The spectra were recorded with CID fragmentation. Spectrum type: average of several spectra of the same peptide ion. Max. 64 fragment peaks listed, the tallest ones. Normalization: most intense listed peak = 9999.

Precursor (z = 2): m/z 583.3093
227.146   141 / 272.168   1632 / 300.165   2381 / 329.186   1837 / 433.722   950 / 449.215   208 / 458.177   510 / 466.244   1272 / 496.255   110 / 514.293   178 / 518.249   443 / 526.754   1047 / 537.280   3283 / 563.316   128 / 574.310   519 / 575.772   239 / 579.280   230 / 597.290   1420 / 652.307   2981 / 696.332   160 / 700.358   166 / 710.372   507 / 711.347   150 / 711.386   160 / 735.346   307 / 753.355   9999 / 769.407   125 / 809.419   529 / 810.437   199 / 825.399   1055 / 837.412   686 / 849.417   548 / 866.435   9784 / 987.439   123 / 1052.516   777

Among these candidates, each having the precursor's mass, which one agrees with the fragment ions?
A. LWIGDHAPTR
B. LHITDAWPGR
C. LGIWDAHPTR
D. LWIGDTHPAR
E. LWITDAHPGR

Chosen: E (LWITDAHPGR). b and y ion matches: 8 for A, 5 for B, 4 for C, 8 for D and 14 for E.

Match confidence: 0.99
What each peak is:
y3: 329.186
y4: 466.244
y5: 537.280
y6: 652.307
y7: 753.355
y8: 866.435
y8^2+: 433.722
y9: 1052.516
y9^2+: 526.754
b2: 300.165
b4: 514.293
b6: 700.358
b7: 837.412
b9^2+: 496.255
y4-NH3: 449.215
y7-H2O: 735.346
y8-NH3: 849.417
y9-NH3^2+: 518.249
a2: 272.168
a7: 809.419